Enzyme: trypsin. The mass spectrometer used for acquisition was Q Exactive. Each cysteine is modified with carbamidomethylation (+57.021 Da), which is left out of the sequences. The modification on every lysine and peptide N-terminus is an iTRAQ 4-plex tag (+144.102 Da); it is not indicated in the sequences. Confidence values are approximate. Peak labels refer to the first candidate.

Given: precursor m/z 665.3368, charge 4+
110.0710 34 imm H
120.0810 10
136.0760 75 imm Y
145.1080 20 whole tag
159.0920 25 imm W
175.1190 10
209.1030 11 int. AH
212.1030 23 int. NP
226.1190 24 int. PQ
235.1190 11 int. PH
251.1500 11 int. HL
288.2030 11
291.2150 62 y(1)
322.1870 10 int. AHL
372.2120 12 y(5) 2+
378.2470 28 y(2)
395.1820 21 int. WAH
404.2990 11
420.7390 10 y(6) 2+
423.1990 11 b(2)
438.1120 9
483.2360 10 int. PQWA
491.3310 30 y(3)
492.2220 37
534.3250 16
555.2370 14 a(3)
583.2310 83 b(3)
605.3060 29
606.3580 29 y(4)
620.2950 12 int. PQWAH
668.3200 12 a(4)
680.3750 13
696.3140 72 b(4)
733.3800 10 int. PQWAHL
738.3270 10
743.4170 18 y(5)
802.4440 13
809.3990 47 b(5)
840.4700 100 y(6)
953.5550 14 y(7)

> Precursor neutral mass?
2657.318 Da = 4 × (m/z − 1.00728).

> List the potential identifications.
DYCILYNPQWAHLPHDLSK [confident, 99%]

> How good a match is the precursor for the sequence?
By calculation the m/z is 665.3399, which means an error of -4.6 ppm.